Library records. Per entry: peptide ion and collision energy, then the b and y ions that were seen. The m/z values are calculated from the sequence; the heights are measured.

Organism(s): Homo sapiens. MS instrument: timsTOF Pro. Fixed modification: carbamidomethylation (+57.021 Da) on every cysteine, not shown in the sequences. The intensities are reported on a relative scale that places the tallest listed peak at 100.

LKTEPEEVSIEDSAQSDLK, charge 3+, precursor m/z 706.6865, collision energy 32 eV
m/z = 260.197; rel_int = 38; annotation = y2
m/z = 462.256; rel_int = 100; annotation = y4
m/z = 472.277; rel_int = 33; annotation = b4
m/z = 507.261; rel_int = 47; annotation = b9²⁺
m/z = 553.272; rel_int = 40; annotation = y10²⁺
m/z = 563.803; rel_int = 28; annotation = b10²⁺
m/z = 569.329; rel_int = 26; annotation = b5
m/z = 590.314; rel_int = 32; annotation = y5
m/z = 596.788; rel_int = 23; annotation = y11²⁺
m/z = 628.324; rel_int = 39; annotation = b11²⁺
m/z = 661.352; rel_int = 33; annotation = y6
m/z = 698.372; rel_int = 20; annotation = b6
m/z = 748.384; rel_int = 22; annotation = y7
m/z = 764.872; rel_int = 49; annotation = b14²⁺
m/z = 823.891; rel_int = 57; annotation = y15²⁺
m/z = 827.415; rel_int = 47; annotation = b7
m/z = 863.411; rel_int = 57; annotation = y8
m/z = 926.483; rel_int = 18; annotation = b8
m/z = 992.453; rel_int = 42; annotation = y9
m/z = 1013.515; rel_int = 55; annotation = b9
m/z = 1105.537; rel_int = 32; annotation = y10
m/z = 1126.599; rel_int = 33; annotation = b10
m/z = 1192.569; rel_int = 70; annotation = y11

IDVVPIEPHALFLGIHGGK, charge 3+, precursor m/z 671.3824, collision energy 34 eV
m/z = 328.187; rel_int = 50; annotation = b3
m/z = 398.215; rel_int = 57; annotation = y4
m/z = 427.255; rel_int = 67; annotation = b4
m/z = 568.320; rel_int = 64; annotation = y6
m/z = 575.330; rel_int = 96; annotation = y11²⁺
m/z = 623.856; rel_int = 94; annotation = y12²⁺
m/z = 681.404; rel_int = 55; annotation = y7
m/z = 688.378; rel_int = 40; annotation = y13²⁺
m/z = 793.446; rel_int = 100; annotation = y15²⁺
m/z = 828.473; rel_int = 45; annotation = y8
m/z = 842.980; rel_int = 70; annotation = y16²⁺
m/z = 892.515; rel_int = 52; annotation = y17²⁺
m/z = 941.557; rel_int = 48; annotation = y9
m/z = 950.028; rel_int = 48; annotation = y18²⁺
m/z = 1012.594; rel_int = 49; annotation = y10
m/z = 1149.653; rel_int = 53; annotation = y11
m/z = 1246.705; rel_int = 14; annotation = y12

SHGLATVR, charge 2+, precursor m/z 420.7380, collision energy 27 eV
m/z = 282.120; rel_int = 20; annotation = b3
m/z = 395.204; rel_int = 10; annotation = b4
m/z = 446.272; rel_int = 11; annotation = y4
m/z = 559.356; rel_int = 2; annotation = y5
m/z = 616.378; rel_int = 100; annotation = y6

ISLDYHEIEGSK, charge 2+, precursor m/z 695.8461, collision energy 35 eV
m/z = 291.166; rel_int = 75; annotation = y3
m/z = 420.209; rel_int = 100; annotation = y4
m/z = 429.234; rel_int = 76; annotation = b4
m/z = 533.293; rel_int = 95; annotation = y5
m/z = 662.336; rel_int = 11; annotation = y6
m/z = 799.394; rel_int = 66; annotation = y7
m/z = 858.399; rel_int = 24; annotation = b7
m/z = 962.458; rel_int = 62; annotation = y8
m/z = 1077.485; rel_int = 68; annotation = y9
m/z = 1190.569; rel_int = 43; annotation = y10
m/z = 1277.601; rel_int = 47; annotation = y11

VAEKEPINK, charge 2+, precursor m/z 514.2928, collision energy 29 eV
m/z = 261.156; rel_int = 99; annotation = y2
m/z = 428.250; rel_int = 100; annotation = b4
m/z = 471.293; rel_int = 75; annotation = y4
m/z = 557.293; rel_int = 75; annotation = b5
m/z = 600.335; rel_int = 70; annotation = y5
m/z = 728.430; rel_int = 84; annotation = y6
m/z = 767.430; rel_int = 99; annotation = b7
m/z = 857.473; rel_int = 82; annotation = y7
m/z = 928.510; rel_int = 65; annotation = y8

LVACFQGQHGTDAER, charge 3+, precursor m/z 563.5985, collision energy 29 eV
m/z = 375.199; rel_int = 62; annotation = y3
m/z = 485.720; rel_int = 100; annotation = y9²⁺
m/z = 490.226; rel_int = 77; annotation = y4
m/z = 549.750; rel_int = 77; annotation = y10²⁺
m/z = 623.284; rel_int = 55; annotation = y11²⁺
m/z = 648.295; rel_int = 55; annotation = y6
m/z = 693.317; rel_int = 72; annotation = b13²⁺
m/z = 738.818; rel_int = 86; annotation = y13²⁺
m/z = 785.354; rel_int = 88; annotation = y7
m/z = 788.352; rel_int = 66; annotation = y14²⁺
m/z = 913.412; rel_int = 62; annotation = y8
m/z = 970.434; rel_int = 64; annotation = y9
m/z = 1405.591; rel_int = 39; annotation = y12

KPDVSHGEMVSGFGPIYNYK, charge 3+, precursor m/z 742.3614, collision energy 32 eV
m/z = 425.706; rel_int = 19; annotation = b8²⁺
m/z = 491.227; rel_int = 46; annotation = b9²⁺
m/z = 527.282; rel_int = 91; annotation = b5
m/z = 529.769; rel_int = 53; annotation = y9²⁺
m/z = 540.761; rel_int = 100; annotation = b10²⁺
m/z = 584.277; rel_int = 30; annotation = b11²⁺
m/z = 587.282; rel_int = 59; annotation = y4
m/z = 612.788; rel_int = 29; annotation = b12²⁺
m/z = 686.322; rel_int = 81; annotation = b13²⁺
m/z = 700.366; rel_int = 27; annotation = y5
m/z = 714.832; rel_int = 39; annotation = b14²⁺
m/z = 763.359; rel_int = 23; annotation = b15²⁺
m/z = 797.419; rel_int = 40; annotation = y6
m/z = 819.901; rel_int = 26; annotation = b16²⁺
m/z = 850.405; rel_int = 22; annotation = b8
m/z = 854.441; rel_int = 30; annotation = y7
m/z = 981.446; rel_int = 20; annotation = b9
m/z = 1000.465; rel_int = 19; annotation = y18²⁺
m/z = 1001.509; rel_int = 23; annotation = y8
m/z = 1058.531; rel_int = 31; annotation = y9
m/z = 1080.514; rel_int = 16; annotation = b10
m/z = 1145.563; rel_int = 10; annotation = y10
m/z = 1224.568; rel_int = 19; annotation = b12

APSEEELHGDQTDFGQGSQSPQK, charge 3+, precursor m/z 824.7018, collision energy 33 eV
m/z = 372.224; rel_int = 35; annotation = y3
m/z = 385.172; rel_int = 73; annotation = b4
m/z = 430.217; rel_int = 51; annotation = y8²⁺
m/z = 459.256; rel_int = 17; annotation = y4
m/z = 514.214; rel_int = 22; annotation = b5
m/z = 532.262; rel_int = 50; annotation = y10²⁺
m/z = 533.228; rel_int = 48; annotation = b10²⁺
m/z = 587.315; rel_int = 36; annotation = y5
m/z = 597.257; rel_int = 24; annotation = b11²⁺
m/z = 643.257; rel_int = 21; annotation = b6
m/z = 674.347; rel_int = 41; annotation = y6
m/z = 705.294; rel_int = 31; annotation = b13²⁺
m/z = 731.368; rel_int = 14; annotation = y7
m/z = 756.341; rel_int = 29; annotation = b7
m/z = 778.829; rel_int = 35; annotation = b14²⁺
m/z = 790.353; rel_int = 36; annotation = y15²⁺
m/z = 807.339; rel_int = 44; annotation = b15²⁺
m/z = 859.427; rel_int = 45; annotation = y8
m/z = 916.448; rel_int = 27; annotation = y9
m/z = 1007.425; rel_int = 47; annotation = b19²⁺
m/z = 1063.517; rel_int = 35; annotation = y10
m/z = 1152.504; rel_int = 100; annotation = y21²⁺
m/z = 1178.544; rel_int = 47; annotation = y11
m/z = 1407.650; rel_int = 4; annotation = y13
m/z = 1613.671; rel_int = 18; annotation = b15

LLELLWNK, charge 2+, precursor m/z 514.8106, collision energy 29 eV
m/z = 261.156; rel_int = 33; annotation = y2
m/z = 356.218; rel_int = 24; annotation = b3
m/z = 447.235; rel_int = 20; annotation = y3
m/z = 469.302; rel_int = 32; annotation = b4
m/z = 560.319; rel_int = 37; annotation = y4
m/z = 673.403; rel_int = 72; annotation = y5
m/z = 802.446; rel_int = 100; annotation = y6
m/z = 915.530; rel_int = 28; annotation = y7

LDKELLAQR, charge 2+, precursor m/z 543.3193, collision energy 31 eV
m/z = 374.215; rel_int = 75; annotation = y3
m/z = 486.256; rel_int = 46; annotation = b4
m/z = 487.299; rel_int = 54; annotation = y4
m/z = 599.340; rel_int = 43; annotation = b5
m/z = 600.383; rel_int = 100; annotation = y5
m/z = 729.425; rel_int = 52; annotation = y6
m/z = 857.520; rel_int = 34; annotation = y7
m/z = 972.547; rel_int = 31; annotation = y8

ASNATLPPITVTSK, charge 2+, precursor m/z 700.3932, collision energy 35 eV
m/z = 335.193; rel_int = 33; annotation = y3
m/z = 344.156; rel_int = 21; annotation = b4
m/z = 434.261; rel_int = 29; annotation = y4
m/z = 445.204; rel_int = 24; annotation = b5
m/z = 535.309; rel_int = 18; annotation = y5
m/z = 558.288; rel_int = 28; annotation = b6
m/z = 648.393; rel_int = 16; annotation = y6
m/z = 745.445; rel_int = 38; annotation = y7
m/z = 842.498; rel_int = 100; annotation = y8
m/z = 955.582; rel_int = 27; annotation = y9
m/z = 1056.630; rel_int = 30; annotation = y10
m/z = 1127.667; rel_int = 4; annotation = y11
m/z = 1241.710; rel_int = 7; annotation = y12

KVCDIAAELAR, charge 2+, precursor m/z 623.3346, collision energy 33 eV
m/z = 559.320; rel_int = 41; annotation = y5
m/z = 630.357; rel_int = 91; annotation = y6
m/z = 687.349; rel_int = 62; annotation = b6
m/z = 743.441; rel_int = 28; annotation = y7
m/z = 758.387; rel_int = 69; annotation = b7
m/z = 858.468; rel_int = 100; annotation = y8
m/z = 887.429; rel_int = 86; annotation = b8
m/z = 1018.499; rel_int = 40; annotation = y9
m/z = 1117.567; rel_int = 61; annotation = y10